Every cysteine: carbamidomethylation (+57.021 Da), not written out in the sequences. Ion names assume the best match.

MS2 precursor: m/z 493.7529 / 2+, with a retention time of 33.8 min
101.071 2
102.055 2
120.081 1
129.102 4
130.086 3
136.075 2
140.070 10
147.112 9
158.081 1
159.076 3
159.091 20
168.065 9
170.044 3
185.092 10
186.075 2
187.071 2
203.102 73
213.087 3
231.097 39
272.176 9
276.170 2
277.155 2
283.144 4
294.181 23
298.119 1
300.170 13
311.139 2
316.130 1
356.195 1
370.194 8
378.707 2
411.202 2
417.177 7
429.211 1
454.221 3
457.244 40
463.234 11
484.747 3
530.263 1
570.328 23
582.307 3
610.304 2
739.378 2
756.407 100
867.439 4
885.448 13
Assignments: imm(E) at 102.055 | imm(F) at 120.081 | y1-H2O+ at 129.102 | y1-NH3+ at 130.086 | imm(Y) at 136.075 | y1+ at 147.112 | imm(W) at 159.091 | a2+ at 203.102 | b2-H2O+ at 213.087 | b2+ at 231.097 | WI-CO internal at 272.176 | y2-H2O+ at 276.170 | y2-NH3+ at 277.155 | YF-CO internal at 283.144 | y2+ at 294.181 | EW-H2O internal at 298.119 | WI internal at 300.170 | YF internal at 311.139 | EW internal at 316.130 | y5-NH3++ at 370.194 | y5++ at 378.707 | EWI-H2O internal at 411.202 | b3+ at 417.177 | EWI internal at 429.211 | y3+ at 457.244 | WIY internal at 463.234 | precursor-H2O++ at 484.747 | b4+ at 530.263 | y4+ at 570.328 | WIYF internal at 610.304 | y5-NH3+ at 739.378 | y5+ at 756.407 | y6-H2O+ at 867.439 | y6+ at 885.448
Sequence: TEWIYFK
Probability: 0.99
Alternatives: nothing close
Mods: none
Elemental formula: C50H67N9O12
Calculated monoisotopic mass: 985.4909 Da
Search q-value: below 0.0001
Protein's organism: Ferrimicrobium acidiphilum
Neutral mass: 985.491 Da

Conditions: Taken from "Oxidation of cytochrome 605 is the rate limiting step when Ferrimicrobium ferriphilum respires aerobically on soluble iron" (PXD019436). The material is from Ferrimicrobium acidiphilum DSM 19497. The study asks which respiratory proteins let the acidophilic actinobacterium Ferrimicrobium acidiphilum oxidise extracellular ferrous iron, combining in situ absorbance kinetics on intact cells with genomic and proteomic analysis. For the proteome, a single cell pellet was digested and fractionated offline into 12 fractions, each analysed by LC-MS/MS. Recorded for this sample: strain: DSM 19497; material: cells. The peptides result from digestion with trypsin. MS/MS on Orbitrap Fusion, fragmentation by HCD.